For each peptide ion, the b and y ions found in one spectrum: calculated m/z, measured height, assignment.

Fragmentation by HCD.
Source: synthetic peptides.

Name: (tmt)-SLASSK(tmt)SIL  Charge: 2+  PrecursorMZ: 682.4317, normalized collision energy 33
```text
(317.202,24) (b1)
(430.286,22) (b2)
(501.323,23) (b3)
(516.826,26) (b6++)
(560.342,51) (b7++)
(588.355,10) (b4)
(616.884,100) (b8++)
(675.387,5) (b5)
(689.476,6) (y4)
(776.508,7) (y5)
(863.540,20) (y6)
(934.577,21) (y7)
(1047.661,14) (y8)
```

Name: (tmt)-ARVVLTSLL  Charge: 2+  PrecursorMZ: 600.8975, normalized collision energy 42
```text
(132.102,27) (y1)
(245.186,27) (y2)
(301.207,9) (b1)
(328.226,29) (b4++)
(384.768,24) (b5++)
(435.292,53) (b6++)
(457.308,26) (b2)
(478.808,100) (b7++)
(535.350,15) (b8++)
(556.377,8) (b3)
(655.445,17) (b4)
(768.529,15) (b5)
(869.577,17) (b6)
(956.609,41) (b7)
(1069.693,3) (b8)
```

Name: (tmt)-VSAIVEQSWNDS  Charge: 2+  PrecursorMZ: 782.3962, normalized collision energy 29
```text
(221.077,4) (y2)
(329.239,8) (b1)
(335.120,20) (y3)
(416.271,4) (b2)
(487.308,20) (b3)
(521.199,9) (y4)
(600.392,75) (b4)
(608.231,7) (y5)
(699.460,100) (b5)
(736.290,3) (y6)
(828.503,77) (b6)
(865.332,1) (y7)
(956.561,88) (b7)
(964.401,1) (y8)
(1043.593,76) (b8)
(1229.673,8) (b9)
(1343.716,1) (b10)
```

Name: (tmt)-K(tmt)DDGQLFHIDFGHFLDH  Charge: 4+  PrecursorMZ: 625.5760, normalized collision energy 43
```text
(156.077,100) (y1)
(271.104,17) (y2)
(294.218,2) (b1++)
(334.661,2) (y5++)
(351.731,14) (b2++)
(384.188,5) (y3)
(409.245,24) (b3++)
(437.755,8) (b4++)
(467.263,5) (b8+++)
(501.785,90) (b5++)
(531.256,7) (y4)
(543.300,18) (b10+++)
(558.327,65) (b6++)
(587.428,4) (b1)
(611.330,5) (b12+++)
(631.861,39) (b7++)
(700.390,13) (b8++)
(702.455,2) (b2)
(725.337,3) (y6)
(814.446,6) (b10++)
(817.482,4) (b3)
(916.491,2) (b12++)
(1002.562,5) (b5)
(1115.646,5) (b6)
(1262.714,5) (b7)
```

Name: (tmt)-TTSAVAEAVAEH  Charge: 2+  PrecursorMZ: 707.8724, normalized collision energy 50
```text
(156.077,100) (y1)
(285.119,4) (y2)
(331.218,14) (b1)
(356.156,2) (y3)
(432.266,12) (b2)
(519.298,35) (b3)
(590.335,71) (b4)
(689.403,37) (b5)
(760.440,22) (b6)
(889.483,11) (b7)
```

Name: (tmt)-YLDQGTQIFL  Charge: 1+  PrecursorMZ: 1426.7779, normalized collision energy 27
```text
(393.234,11) (b1)
(506.318,17) (b2)
(621.345,72) (b3)
(749.403,30) (b4)
(806.425,18) (b5)
(907.472,29) (b6)
(1034.552,3) (y9)
(1035.531,70) (b7)
(1148.615,100) (b8)
(1295.683,51) (b9)
```

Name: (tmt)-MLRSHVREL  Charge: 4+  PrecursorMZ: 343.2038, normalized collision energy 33
```text
(132.102,13) (y1)
(285.500,13) (b5+++)
(315.702,71) (b3++)
(327.190,10) (y5++)
(359.218,32) (b4++)
(361.211,39) (b1)
(370.557,35) (b7+++)
(370.706,3) (y6++)
(413.571,10) (b8+++)
(417.246,100) (y3)
(427.747,90) (b5++)
(448.757,26) (y7++)
(474.295,16) (b2)
(477.281,19) (b6++)
(505.299,23) (y8++)
(516.314,87) (y4)
(653.373,6) (y5)
(717.428,6) (b4)
(740.405,3) (y6)
```

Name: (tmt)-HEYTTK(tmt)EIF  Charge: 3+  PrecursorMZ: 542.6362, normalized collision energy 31
```text
(166.086,9) (y1)
(248.639,7) (b2++)
(279.170,4) (y2)
(330.171,16) (b3++)
(367.229,14) (b1)
(380.695,9) (b4++)
(408.213,2) (y3)
(431.219,1) (b5++)
(496.272,36) (b2)
(609.848,26) (b6++)
(659.335,14) (b3)
(674.369,100) (b7++)
(730.911,8) (b8++)
(760.383,6) (b4)
(765.471,8) (y4)
(866.518,9) (y5)
(967.566,8) (y6)
```

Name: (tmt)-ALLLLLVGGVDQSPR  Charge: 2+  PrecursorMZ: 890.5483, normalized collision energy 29
```text
(272.172,9) (y2)
(301.207,26) (b1)
(414.291,38) (b2)
(487.262,82) (y4)
(527.375,63) (b3)
(640.460,66) (b4)
(753.544,80) (b5)
(758.379,29) (y7)
(815.401,100) (y8)
(866.628,89) (b6)
(914.469,92) (y9)
(965.696,71) (b7)
(1022.718,30) (b8)
(1027.553,59) (y10)
(1140.637,68) (y11)
(1178.807,11) (b10)
(1253.721,42) (y12)
(1293.834,55) (b11)
(1366.805,38) (y13)
(1479.889,27) (y14)
(1508.925,8) (b13)
```